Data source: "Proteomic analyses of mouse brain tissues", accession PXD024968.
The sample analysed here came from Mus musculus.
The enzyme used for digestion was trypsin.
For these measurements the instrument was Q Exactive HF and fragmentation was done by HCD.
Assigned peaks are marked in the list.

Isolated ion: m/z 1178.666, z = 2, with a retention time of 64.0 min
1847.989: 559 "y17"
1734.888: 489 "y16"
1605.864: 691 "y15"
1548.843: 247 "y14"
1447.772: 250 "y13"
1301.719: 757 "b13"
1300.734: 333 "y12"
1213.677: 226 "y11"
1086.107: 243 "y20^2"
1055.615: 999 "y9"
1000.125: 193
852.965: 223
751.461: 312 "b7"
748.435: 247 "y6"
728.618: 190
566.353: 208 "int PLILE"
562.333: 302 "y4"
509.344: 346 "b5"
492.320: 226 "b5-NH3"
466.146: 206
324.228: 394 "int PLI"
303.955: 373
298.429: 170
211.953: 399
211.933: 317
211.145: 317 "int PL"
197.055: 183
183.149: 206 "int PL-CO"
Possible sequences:
* GKPLILEGTFSGTPPISVTWKK 99%
PTMs: none; Theoretical neutral mass: 2355.3202 Da; Matched intensity: 77%; Bond coverage: 11 of 21; Order taken from the database: G1-K2, P3-I5, G12-T13, P14-I16, S17-V18, T19-K22